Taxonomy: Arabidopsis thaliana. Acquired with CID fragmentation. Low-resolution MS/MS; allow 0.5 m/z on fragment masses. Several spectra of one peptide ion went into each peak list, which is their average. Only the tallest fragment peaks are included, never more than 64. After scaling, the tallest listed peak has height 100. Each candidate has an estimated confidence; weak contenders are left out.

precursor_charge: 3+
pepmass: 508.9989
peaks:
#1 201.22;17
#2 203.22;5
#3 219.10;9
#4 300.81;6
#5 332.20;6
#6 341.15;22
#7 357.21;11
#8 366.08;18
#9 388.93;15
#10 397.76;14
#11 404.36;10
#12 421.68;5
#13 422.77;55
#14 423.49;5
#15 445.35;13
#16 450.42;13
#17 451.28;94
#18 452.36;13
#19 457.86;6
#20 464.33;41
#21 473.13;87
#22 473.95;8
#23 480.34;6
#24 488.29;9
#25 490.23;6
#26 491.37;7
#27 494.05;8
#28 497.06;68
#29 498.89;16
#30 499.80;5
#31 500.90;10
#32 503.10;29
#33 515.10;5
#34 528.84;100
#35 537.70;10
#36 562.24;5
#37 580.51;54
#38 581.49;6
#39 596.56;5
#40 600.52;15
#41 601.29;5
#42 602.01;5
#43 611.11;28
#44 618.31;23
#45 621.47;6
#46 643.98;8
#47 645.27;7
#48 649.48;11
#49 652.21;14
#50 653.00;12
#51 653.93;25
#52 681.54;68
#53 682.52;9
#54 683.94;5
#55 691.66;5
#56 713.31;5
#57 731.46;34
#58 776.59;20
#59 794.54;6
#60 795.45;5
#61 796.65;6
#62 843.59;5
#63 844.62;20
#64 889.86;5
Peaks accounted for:
y1 451.28
y2 580.51
y3 681.54
y4 794.54
y4++ 397.76
b1 404.36
b3 618.31
b4 731.46
b5 844.62
b5++ 422.77
b6++ 473.13
b7++ 537.70
y4-H2O++ 388.93
b4-H2O++ 357.21
b6-H2O++ 464.33
b7-H2O++ 528.84
p-H2O+++ 503.10
y1 13C 452.36
y2 13C 581.49
y3 13C 682.52
Top hit: (itraq8)-VLTILTEK(itraq8)
Confidence: 99%
Not ruled out: none
Calculated monoisotopic mass: 1523.9748 Da; Share of listed intensity explained: 60%; Backbone bonds with an ion: 6 of 7; Source protein: Polyribonucleotide nucleotidyltransferase 1, chloroplastic (PNP1, Q8GZQ3); Organism: Arabidopsis thaliana